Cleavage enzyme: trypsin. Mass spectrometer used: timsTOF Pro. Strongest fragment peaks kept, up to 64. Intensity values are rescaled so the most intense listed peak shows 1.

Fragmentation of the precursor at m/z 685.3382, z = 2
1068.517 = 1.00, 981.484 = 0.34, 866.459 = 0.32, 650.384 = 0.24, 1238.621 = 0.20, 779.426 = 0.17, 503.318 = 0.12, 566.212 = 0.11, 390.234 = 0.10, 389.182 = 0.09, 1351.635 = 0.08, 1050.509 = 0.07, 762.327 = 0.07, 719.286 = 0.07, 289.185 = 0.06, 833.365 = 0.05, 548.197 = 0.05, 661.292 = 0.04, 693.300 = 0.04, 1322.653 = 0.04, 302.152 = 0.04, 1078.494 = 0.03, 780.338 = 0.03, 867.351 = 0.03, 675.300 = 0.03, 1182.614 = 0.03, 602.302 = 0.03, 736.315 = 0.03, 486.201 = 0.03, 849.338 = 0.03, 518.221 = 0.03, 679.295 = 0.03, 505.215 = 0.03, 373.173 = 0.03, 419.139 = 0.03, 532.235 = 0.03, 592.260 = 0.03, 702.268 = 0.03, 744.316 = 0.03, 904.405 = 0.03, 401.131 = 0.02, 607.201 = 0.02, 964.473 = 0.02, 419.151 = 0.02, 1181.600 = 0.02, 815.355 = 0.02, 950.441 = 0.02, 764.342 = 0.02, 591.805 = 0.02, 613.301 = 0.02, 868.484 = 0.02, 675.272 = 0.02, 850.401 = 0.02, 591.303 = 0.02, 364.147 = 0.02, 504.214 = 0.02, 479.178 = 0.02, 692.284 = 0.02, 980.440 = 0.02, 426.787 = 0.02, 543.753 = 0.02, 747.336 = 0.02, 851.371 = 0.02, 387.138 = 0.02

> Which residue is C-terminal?
Lysine [K].

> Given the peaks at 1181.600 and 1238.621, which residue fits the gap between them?
Difference 57.021, in line with glycine (G) (residue mass 57.021).

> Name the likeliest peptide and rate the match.
MGISDSEFLTAAK, firm, 99%

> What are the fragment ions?
289.185,y3
302.152,b3
364.147,int SEF
373.173,int GISD
389.182,b4
390.234,y4
419.139,int SDSE
479.178,int DSEF
486.201,b5-H2O
503.318,y5
504.214,b5
591.303,y11²⁺
591.805,y11²⁺+i
650.384,y6
702.268,b7-H2O
779.426,y7
849.338,b8-H2O
866.459,y8
867.351,b8
980.440,b9
981.484,y9
1050.509,y10-H2O
1068.517,y10
1181.600,y11
1182.614,y11+i
1238.621,y12

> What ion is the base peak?
m/z: 1068.517 | Ion: y10 | Description: the last 10 residues (SDSEFLTAAK), charge 1+